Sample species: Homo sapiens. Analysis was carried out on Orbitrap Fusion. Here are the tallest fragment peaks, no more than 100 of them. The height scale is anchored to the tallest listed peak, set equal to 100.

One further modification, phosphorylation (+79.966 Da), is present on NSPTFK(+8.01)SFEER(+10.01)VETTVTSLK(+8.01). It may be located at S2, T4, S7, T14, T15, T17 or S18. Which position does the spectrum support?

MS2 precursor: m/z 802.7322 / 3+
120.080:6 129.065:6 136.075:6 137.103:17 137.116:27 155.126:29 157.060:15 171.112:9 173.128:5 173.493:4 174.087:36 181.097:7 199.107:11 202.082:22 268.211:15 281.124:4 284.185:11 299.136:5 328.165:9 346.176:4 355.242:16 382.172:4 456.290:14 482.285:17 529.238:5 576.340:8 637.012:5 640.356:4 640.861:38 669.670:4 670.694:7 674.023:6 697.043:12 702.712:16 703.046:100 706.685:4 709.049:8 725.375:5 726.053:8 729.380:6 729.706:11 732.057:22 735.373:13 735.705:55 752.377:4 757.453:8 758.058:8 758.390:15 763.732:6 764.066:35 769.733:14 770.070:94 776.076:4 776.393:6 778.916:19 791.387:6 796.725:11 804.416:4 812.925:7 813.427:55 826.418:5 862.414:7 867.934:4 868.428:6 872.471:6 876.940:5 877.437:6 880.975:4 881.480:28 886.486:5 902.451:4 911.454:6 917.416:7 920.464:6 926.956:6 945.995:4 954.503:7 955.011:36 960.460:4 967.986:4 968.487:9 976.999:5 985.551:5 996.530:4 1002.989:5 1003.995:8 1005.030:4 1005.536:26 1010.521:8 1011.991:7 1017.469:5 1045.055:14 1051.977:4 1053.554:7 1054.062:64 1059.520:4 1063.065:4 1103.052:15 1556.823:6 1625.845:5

S7 accounts for y14++ at 862.414 and y16++ at 1003.995, which T4 cannot do. The ions b2 at 202.082, y16++ at 1003.995 and y18++ at 1103.052 fit S7 and not S2. A modification at S7 accounts for y10++ at 576.340, y11++ at 640.861 and y13++ at 778.916, whereas one at T14 does not. S7 bears the modification, and the peptide is NSPTFK(+8.01)S(+79.97)FEER(+10.01)VETTVTSLK(+8.01).

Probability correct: 0.99
Labelled peaks: 770.070 -> precursor-H3PO4+++, 1054.062 -> y18-H3PO4++, 813.427 -> y14-H3PO4++, 735.705 -> y18+++, 640.861 -> y11++, 955.011 -> y16-H3PO4++, 174.087 -> a2, 155.126 -> y1, 881.480 -> y15-H3PO4++, 137.116 -> y1-H2O, 1005.536 -> y17-H3PO4++, 202.082 -> b2, 778.916 -> y13++, 482.285 -> int PTFK(+8.01), 355.242 -> y3, 1103.052 -> y18++, 268.211 -> y2, 456.290 -> y4, 796.725 -> precursor-H2O+++, 199.107 -> int PT, 284.185 -> int FK(+8.01), 328.165 -> int PTF-H2O, 171.112 -> int PT-CO, 1003.995 -> y16++, 576.340 -> y10++, 757.453 -> y7, 181.097 -> int PT-H2O, 862.414 -> y14++, 917.416 -> b15-H2O++, 120.080 -> immonium F, 926.956 -> b16-H3PO4++, 1556.823 -> y13, 299.136 -> b3, 1625.845 -> y14-H3PO4, 529.238 -> b5-H2O, 1017.469 -> b17-H2O++, 752.377 -> b7-H3PO4, 281.124 -> b3-H2O, 382.172 -> b4-H2O, 346.176 -> int PTF